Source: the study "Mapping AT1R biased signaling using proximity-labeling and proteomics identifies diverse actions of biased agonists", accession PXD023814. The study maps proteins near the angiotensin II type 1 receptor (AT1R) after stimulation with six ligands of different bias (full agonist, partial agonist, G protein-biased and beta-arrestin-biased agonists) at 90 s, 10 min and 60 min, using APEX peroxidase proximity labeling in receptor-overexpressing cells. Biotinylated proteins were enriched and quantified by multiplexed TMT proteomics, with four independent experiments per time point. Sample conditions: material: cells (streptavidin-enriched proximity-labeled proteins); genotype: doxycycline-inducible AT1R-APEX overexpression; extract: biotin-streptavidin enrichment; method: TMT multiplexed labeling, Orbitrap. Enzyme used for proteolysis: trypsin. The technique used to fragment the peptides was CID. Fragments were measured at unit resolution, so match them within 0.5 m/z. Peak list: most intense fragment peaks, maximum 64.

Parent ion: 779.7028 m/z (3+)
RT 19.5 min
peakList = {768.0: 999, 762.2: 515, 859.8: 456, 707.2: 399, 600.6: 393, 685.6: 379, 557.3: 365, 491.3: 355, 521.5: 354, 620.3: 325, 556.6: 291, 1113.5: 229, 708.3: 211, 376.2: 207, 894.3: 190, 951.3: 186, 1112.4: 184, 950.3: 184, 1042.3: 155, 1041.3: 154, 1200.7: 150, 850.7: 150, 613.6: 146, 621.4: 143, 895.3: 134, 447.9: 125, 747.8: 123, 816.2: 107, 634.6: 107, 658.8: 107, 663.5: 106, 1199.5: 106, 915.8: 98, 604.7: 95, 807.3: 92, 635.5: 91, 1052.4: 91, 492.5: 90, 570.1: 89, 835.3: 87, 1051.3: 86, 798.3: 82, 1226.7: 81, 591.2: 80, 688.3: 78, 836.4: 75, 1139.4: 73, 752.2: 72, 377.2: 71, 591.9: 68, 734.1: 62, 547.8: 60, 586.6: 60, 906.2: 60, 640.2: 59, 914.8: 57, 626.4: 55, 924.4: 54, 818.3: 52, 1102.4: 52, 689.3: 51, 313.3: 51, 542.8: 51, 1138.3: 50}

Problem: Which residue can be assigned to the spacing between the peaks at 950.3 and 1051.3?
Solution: The interval measures 101.0 and matches threonine (T), residue mass 101.0.

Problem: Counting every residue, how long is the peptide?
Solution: 18 amino acid residues.

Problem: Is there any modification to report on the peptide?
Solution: Yes. Present: a TMT 6/10/11-plex tag on the N-terminus, carbamidomethylation on C6 and a TMT 6/10/11-plex tag on K18.

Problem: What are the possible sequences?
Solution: {"(tmt)-SSTGTC(cam)AFASSTDQSEDK(tmt)": "very strong"}

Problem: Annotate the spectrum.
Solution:
* 859.8 = b15²⁺
* 707.2 = y4
* 600.6 = b10²⁺
* 685.6 = b12-H2O²⁺
* 491.3 = y2
* 620.3 = y3
* 556.6 = b9²⁺
* 708.3 = y4 iso1
* 376.2 = y1
* 894.3 = b7
* 1112.4 = b9
* 950.3 = y6
* 1041.3 = b8
* 613.6 = y9²⁺
* 621.4 = y3 iso1
* 895.3 = b7 iso1
* 816.2 = b14²⁺
* 634.6 = b11-H2O²⁺
* 1199.5 = b10
* 492.5 = y2 iso1
* 835.3 = y5
* 1051.3 = y7
* 591.2 = b10-H2O²⁺
* 377.2 = y1 iso1
* 547.8 = b9-H2O²⁺
* 914.8 = b16-H2O²⁺
* 818.3 = y5-NH3
* 1138.3 = y8